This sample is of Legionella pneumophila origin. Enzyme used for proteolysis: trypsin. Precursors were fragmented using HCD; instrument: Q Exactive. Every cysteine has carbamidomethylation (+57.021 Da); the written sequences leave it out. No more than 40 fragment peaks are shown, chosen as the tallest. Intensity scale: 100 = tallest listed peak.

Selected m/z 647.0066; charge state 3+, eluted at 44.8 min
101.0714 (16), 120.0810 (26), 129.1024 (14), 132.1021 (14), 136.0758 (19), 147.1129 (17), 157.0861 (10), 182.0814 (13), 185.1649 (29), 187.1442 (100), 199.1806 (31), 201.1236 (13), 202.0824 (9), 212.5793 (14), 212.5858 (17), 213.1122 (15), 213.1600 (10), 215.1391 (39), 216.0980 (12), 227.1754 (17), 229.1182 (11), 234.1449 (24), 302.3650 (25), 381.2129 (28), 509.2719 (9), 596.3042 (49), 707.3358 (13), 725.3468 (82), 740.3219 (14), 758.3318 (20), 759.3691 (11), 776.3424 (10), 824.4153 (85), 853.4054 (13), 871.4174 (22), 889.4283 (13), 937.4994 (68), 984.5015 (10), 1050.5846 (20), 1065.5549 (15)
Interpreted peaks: imm Q 101.0714; imm F 120.0810; y_1-H2O 129.1024; y_1 147.1129; int(LV-CO) 185.1649; a_2 187.1442; int(LI-CO) 199.1806; int(VE-CO) 201.1236; int(NS) 202.0824; int(LV) 213.1600; b_2 215.1391; int(SQ) 216.0980; int(LI) 227.1754; int(VE) 229.1182; y_2 234.1449; y_3 381.2129; y_4 509.2719; y_5 596.3042; y_6-H2O 707.3358; y_6 725.3468; b_8-H2O 758.3318; b_8 776.3424; y_7 824.4153; b_9-H2O 871.4174; b_9 889.4283; y_8 937.4994; b_10-H2O 984.5015; y_9 1050.5846
Proposed sequence: TINSGDSTLILVESQFSK - 99%
Modifications: none; Share of listed intensity explained: 82%; Cleavages seen: 11 of 17; Observed mass: 1937.998 Da; Peptide ends: one end was not made by the enzyme